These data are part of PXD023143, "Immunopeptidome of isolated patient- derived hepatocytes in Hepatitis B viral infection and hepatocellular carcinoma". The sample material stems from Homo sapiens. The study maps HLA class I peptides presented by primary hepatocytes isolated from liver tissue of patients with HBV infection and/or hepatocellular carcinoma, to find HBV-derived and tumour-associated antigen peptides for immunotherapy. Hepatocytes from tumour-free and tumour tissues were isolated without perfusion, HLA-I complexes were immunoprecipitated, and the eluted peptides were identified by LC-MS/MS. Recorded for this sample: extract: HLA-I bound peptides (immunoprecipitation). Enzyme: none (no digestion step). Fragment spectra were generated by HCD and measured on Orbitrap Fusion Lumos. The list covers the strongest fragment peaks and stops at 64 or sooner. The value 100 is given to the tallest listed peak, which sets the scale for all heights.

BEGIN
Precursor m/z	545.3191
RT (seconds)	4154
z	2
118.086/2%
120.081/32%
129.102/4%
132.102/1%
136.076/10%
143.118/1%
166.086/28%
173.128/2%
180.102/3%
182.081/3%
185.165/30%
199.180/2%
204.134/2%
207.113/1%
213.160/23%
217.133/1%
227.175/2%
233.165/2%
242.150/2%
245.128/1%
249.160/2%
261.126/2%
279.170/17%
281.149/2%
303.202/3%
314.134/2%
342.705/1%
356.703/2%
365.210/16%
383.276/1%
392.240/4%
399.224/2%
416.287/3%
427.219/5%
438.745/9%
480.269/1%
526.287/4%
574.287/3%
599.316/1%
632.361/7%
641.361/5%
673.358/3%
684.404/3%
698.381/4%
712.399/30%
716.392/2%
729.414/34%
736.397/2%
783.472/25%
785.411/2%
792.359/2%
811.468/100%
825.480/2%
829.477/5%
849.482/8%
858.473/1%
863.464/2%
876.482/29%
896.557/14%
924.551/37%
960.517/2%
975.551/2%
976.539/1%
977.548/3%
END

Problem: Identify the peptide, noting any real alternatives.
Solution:
  IIREEAVLF (prob. 0.99)

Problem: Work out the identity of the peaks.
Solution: {"y1": 166.086, "y2": 279.170, "y7": 863.464, "y8": 976.539, "b2": 227.175, "b3": 383.276, "b5": 641.361, "b6": 712.399, "b6++": 356.703, "b7": 811.468, "b8": 924.551, "a2": 199.180, "a6": 684.404, "a7": 783.472, "a8": 896.557, "immonium F": 120.081}
Further peaks fit a co-eluting peptide: LVFPSEIVGK/2 at m/z 544.82, with y2 204.134, b2 213.160, y3 303.202, y4 416.287, y6 632.361, b6 673.358, y7 729.414, y8 876.482, y9 975.551